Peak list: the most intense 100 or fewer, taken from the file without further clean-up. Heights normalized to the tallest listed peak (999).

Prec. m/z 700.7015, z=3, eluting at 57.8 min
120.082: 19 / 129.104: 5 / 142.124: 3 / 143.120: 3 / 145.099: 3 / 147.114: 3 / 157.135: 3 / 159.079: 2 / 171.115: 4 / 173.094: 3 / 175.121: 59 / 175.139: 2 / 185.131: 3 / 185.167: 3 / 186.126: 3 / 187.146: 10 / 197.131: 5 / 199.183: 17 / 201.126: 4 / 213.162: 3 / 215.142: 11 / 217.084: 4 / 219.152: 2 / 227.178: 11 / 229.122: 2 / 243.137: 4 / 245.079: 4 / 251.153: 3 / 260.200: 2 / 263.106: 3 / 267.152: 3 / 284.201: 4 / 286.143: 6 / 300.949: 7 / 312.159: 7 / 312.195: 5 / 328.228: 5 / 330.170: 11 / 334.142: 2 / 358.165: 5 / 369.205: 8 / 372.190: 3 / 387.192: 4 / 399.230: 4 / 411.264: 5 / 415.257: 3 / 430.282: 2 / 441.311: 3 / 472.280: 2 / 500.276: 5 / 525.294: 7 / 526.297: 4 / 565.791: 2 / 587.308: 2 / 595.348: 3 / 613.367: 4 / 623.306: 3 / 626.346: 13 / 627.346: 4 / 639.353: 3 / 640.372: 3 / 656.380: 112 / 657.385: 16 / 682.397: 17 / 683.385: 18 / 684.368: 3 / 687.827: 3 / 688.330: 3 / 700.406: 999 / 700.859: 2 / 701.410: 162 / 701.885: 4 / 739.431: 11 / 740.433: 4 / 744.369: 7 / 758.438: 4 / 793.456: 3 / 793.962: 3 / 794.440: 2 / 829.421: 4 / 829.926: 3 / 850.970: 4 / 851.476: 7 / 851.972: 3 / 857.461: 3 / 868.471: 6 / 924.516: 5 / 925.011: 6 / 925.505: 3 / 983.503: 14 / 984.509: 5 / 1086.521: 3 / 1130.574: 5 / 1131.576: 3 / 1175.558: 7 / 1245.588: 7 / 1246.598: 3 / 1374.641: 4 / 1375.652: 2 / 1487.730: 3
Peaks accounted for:
- 120.082: imm(F)
- 175.121: y1
- 187.146: a2
- 197.131: b2-H2O
- 215.142: b2
- 284.201: internal-LGI
- 286.143: internal-DLG
- 312.159: b3-H2O
- 330.170: b3
- 358.165: internal-IED
- 369.205: y3
- 387.192: internal-TDLG
- 399.230: internal-DLGI
- 472.280: a5
- 500.276: b5
- 525.294: y5
- 526.297: y5 13C
- 565.791: y10 2+
- 595.348: b6-H2O
- 613.367: b6
- 623.306: y11 2+
- 626.346: y6
- 627.346: y6 13C
- 687.827: y12 2+
- 688.330: y12 2+ 13C
- 739.431: y7
- 740.433: y7 13C
- 744.369: y13 2+
- 829.421: y15 2+
- 829.926: y15 2+ 13C
- 868.471: y8
- 983.503: y9
- 984.509: y9 13C
- 1130.574: y10
- 1131.576: y10 13C
- 1245.588: y11
- 1246.598: y11 13C
- 1374.641: y12
- 1375.652: y12 13C
- 1487.730: y13
Sequences that fit:
  LTDLGIIEDFN[Deamidated]EITGVGHR	near certain, 99%
Mods: deamidation on N11
Molecular formula: C92H146N24O32
Monoisotopic mass: 2099.0535 Da
Precursor error: +13.9 ppm
Bonds covered: 15 of 18
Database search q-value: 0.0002
Observed mass: 2099.083 Da
Residues the ladder does not order: L1-T2, G15-V16, G17-H18

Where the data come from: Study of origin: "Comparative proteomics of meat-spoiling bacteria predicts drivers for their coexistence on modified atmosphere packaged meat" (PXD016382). Protease used: trypsin. Run on Q Exactive HF-X, fragmented with HCD.